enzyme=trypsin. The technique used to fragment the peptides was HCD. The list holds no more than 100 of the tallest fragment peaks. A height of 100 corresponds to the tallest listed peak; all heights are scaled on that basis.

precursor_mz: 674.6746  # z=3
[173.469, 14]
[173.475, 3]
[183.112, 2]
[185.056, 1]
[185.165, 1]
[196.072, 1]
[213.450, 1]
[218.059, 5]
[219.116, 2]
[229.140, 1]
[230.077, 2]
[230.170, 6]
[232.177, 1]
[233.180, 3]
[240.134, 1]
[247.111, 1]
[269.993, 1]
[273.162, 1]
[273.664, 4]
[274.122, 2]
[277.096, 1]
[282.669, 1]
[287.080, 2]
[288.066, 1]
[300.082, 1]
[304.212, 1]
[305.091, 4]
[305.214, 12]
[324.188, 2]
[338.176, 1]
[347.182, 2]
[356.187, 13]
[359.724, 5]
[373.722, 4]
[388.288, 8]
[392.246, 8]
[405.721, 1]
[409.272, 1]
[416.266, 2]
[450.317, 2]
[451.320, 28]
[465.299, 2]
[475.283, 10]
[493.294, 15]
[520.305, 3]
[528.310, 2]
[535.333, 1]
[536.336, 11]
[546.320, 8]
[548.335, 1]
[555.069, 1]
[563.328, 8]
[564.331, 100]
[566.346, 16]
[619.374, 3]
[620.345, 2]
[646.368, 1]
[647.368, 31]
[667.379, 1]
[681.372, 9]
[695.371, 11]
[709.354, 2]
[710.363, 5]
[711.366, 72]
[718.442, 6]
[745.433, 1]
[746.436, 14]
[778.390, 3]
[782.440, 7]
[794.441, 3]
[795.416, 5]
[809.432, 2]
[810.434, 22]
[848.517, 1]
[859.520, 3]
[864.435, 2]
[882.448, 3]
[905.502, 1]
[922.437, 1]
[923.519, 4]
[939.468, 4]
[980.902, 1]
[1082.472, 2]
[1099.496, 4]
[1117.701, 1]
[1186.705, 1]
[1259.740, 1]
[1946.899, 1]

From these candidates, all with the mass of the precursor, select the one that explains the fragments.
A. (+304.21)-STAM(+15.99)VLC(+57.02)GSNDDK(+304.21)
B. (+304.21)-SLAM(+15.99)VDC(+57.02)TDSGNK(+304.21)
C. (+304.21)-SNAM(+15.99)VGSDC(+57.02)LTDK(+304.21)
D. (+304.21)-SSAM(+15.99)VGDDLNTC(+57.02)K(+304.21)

Answer: A
Matching b and y ions: 13 for A, 2 for B, 5 for C and 2 for D.

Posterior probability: 99%
Peak labels: {"218.059": "internal-C(+57.02)G", "219.116": "internal-M(+15.99)V-CO", "230.077": "internal-ND", "247.111": "internal-M(+15.99)V", "274.122": "internal-LC(+57.02)", "287.080": "internal-C(+57.02)GS-H2O", "305.091": "internal-C(+57.02)GS", "305.214": "cleaved tag", "392.246": "b1", "451.320": "y1", "465.299": "a2", "475.283": "b2-H2O", "493.294": "b2", "536.336": "a3", "546.320": "b3-H2O", "548.335": "y2-H2O", "564.331": "b3", "566.346": "y2", "647.368": "b4-CH4SO", "681.372": "y3", "711.366": "b4", "746.436": "b5-CH4SO", "778.390": "y4-NH3", "782.440": "a5", "795.416": "y4", "810.434": "b5", "859.520": "b6-CH4SO", "864.435": "y5-H2O", "882.448": "y5", "905.502": "b6-H2O", "922.437": "y6-NH3", "923.519": "b6", "939.468": "y6", "1082.472": "y7-NH3", "1099.496": "y7"}